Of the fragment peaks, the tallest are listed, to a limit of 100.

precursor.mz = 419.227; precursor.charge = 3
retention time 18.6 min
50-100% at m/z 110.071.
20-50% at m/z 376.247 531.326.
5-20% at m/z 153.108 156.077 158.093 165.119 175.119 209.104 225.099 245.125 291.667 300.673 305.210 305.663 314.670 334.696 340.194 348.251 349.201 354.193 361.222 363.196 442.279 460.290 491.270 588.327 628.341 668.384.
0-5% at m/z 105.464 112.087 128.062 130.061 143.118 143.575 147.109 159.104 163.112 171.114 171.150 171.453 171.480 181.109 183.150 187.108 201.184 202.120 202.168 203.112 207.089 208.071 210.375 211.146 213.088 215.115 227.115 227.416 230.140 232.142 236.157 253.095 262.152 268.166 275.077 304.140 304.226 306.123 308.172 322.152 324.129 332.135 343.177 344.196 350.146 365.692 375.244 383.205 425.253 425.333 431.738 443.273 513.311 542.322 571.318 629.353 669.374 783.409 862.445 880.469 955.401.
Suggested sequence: (+304.21)-ADHGEPIGR
Posterior probability: 0.99
Mods: an iTRAQ 8-plex tag on the N-terminus; Formula: C46[13C]7H86N17[15N]O17; Calculated mass: 1254.6624 Da
Fragment ions: {"175.119": "y1", "232.142": "y2", "442.279": "y4", "571.318": "y5", "383.205": "y7²⁺", "376.247": "b1", "491.270": "b2", "628.341": "b3", "314.670": "b3²⁺", "343.177": "b4²⁺", "158.093": "y1-NH3", "215.115": "y2-NH3", "425.253": "y4-NH3", "305.663": "b3-H2O²⁺", "348.251": "a1", "268.166": "int PIG", "324.129": "int HGE", "110.071": "imm. H", "112.087": "imm. R-NH3", "305.210": "whole tag"}
Likely also present: (+304.21)-APNHAVVSR, charge 3, m/z 418.91; its peaks: y2 262.152, y3 361.222, y4 460.290, y5 531.326, y6 668.384

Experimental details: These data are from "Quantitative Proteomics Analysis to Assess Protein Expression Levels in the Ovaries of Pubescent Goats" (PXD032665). The sample derives from Capra hircus. The sample: strain: Anhui white goat; material: ovary; itraq mix: prepubertal and pubertal ovaries. Enzyme: trypsin. Mass spectrometer: Q Exactive HF.